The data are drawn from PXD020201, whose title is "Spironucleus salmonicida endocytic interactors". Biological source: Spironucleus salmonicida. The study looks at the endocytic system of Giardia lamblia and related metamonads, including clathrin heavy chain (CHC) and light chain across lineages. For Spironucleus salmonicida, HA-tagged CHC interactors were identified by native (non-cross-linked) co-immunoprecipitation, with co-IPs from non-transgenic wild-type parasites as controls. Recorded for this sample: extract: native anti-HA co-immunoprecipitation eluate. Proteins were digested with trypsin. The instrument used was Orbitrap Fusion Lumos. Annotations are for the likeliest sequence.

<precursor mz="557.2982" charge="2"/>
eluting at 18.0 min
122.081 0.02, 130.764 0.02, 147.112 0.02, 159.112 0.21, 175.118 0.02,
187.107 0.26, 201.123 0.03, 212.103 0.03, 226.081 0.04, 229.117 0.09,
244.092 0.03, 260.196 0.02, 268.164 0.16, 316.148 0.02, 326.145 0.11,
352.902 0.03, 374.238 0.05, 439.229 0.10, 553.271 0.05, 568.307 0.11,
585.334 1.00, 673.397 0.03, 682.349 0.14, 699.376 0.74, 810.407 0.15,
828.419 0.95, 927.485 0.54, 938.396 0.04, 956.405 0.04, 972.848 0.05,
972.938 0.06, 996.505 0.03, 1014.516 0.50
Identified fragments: {"y5": 585.334, "y7": 828.419, "y6": 699.376, "y8": 927.485, "y9": 1014.516, "b2": 187.107, "a2": 159.112, "b3-H2O": 268.164, "y7-H2O": 810.407, "y6-NH3": 682.349, "int. NPN": 326.145, "y5-NH3": 568.307, "int. PNNL": 439.229, "int. VE": 229.117, "y3": 374.238, "int. EN-H2O": 226.081, "int. VE-CO": 201.123, "y9-H2O": 996.505, "int. EN": 244.092, "int. NP": 212.103, "y2": 260.196, "int. SVE": 316.148, "y1": 147.112}
Sequences that fit: {"VSVENPNNLK": "confident"}
Modifications: none; Elemental formula: C47H80N14O17; Error: -0.7 ppm; Explained intensity: 94%; Protein's organism: Spironucleus salmonicida; Measured neutral mass: 1112.582 Da; Order not fixed by the main ion series: P6-N7